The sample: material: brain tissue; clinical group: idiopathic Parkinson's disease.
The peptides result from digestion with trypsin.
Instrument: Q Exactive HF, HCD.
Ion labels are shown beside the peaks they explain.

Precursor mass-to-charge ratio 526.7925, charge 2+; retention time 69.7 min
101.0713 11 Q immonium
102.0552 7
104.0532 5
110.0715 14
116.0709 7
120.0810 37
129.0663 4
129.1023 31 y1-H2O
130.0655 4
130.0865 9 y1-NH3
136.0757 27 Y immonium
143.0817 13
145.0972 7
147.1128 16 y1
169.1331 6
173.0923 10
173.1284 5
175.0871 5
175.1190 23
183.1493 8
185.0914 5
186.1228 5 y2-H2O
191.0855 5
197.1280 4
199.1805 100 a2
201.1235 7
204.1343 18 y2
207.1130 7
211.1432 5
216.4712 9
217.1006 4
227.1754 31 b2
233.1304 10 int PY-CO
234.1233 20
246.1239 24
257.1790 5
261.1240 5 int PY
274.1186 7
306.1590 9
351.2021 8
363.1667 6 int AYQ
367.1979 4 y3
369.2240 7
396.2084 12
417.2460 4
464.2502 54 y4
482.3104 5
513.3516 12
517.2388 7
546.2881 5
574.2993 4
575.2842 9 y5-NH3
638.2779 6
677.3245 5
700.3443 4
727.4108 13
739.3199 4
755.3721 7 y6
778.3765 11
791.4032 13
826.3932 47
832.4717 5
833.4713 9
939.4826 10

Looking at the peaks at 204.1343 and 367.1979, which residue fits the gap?
Gap of 163.0636 observed, consistent with residue mass 163.0633 for tyrosine (Y).

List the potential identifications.
IIAYQPYGK
P(correct): 99%

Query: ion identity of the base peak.
mz=199.1805; ion=a2; description=the first 2 residues (II), charge 1+, minus CO

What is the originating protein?
Protein kinase C alpha type (PRKCA, P17252), residues 509 to 517; it is shared, with other genes numbering 2.